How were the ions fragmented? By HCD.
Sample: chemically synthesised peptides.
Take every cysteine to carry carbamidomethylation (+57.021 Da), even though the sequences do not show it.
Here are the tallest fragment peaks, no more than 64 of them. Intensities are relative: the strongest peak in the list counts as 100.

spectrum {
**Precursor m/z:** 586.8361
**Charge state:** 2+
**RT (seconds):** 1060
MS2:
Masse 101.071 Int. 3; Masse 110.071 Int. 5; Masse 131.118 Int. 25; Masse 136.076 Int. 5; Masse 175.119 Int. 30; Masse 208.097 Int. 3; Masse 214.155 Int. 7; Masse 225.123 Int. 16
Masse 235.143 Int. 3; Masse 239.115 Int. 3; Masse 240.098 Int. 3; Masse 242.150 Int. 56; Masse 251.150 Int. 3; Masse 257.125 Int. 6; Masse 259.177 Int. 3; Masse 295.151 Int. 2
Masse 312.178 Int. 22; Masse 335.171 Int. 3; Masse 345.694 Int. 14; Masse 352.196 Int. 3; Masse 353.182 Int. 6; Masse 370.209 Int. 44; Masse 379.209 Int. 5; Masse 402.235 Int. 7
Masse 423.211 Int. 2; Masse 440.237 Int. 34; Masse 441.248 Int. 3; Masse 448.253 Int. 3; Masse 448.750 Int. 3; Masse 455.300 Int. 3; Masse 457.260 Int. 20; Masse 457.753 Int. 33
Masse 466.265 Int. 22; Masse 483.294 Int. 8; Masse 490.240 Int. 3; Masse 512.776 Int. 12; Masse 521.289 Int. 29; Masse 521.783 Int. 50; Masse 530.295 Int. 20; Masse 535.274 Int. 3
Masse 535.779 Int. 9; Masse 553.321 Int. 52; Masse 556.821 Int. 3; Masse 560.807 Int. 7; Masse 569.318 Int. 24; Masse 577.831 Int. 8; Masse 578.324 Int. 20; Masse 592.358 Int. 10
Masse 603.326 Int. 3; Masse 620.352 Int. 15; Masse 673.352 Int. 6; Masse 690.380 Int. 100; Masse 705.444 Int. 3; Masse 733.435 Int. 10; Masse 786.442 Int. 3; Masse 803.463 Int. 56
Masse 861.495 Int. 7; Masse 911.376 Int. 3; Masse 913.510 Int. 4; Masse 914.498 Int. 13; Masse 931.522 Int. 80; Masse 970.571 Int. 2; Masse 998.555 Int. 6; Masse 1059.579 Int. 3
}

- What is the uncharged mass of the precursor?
  Neutral mass: 1171.658 Da; formula: (m/z − 1.00728) × 2.

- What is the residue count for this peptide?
  Number of residues: 9.

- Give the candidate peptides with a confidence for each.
  LQQLHLQHR (0.99)

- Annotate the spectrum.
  {"690.380": "y5", "931.522": "y7", "242.150": "b2", "803.463": "y6", "553.321": "y4", "521.783": "y8-NH3++", "370.209": "b3", "440.237": "y3", "457.753": "y7-NH3++", "175.119": "y1", "312.178": "y2", "466.265": "y7++", "578.324": "precursor-NH3++", "530.295": "y8++", "225.123": "b2-NH3", "620.352": "b5", "345.694": "y5++", "914.498": "y7-NH3", "592.358": "a5", "733.435": "b6", "483.294": "b4", "577.831": "precursor-H2O++", "214.155": "a2", "402.235": "y6++", "861.495": "b7", "353.182": "b3-NH3", "257.125": "QQ internal", "673.352": "y5-NH3", "998.555": "b8", "379.209": "QLH internal", "110.071": "imm. H", "603.326": "b5-NH3", "1059.579": "y8", "705.444": "a6", "786.442": "y6-NH3", "352.196": "b3-H2O", "455.300": "a4", "251.150": "LH internal", "101.071": "imm. Q", "423.211": "y3-NH3", "295.151": "y2-NH3"}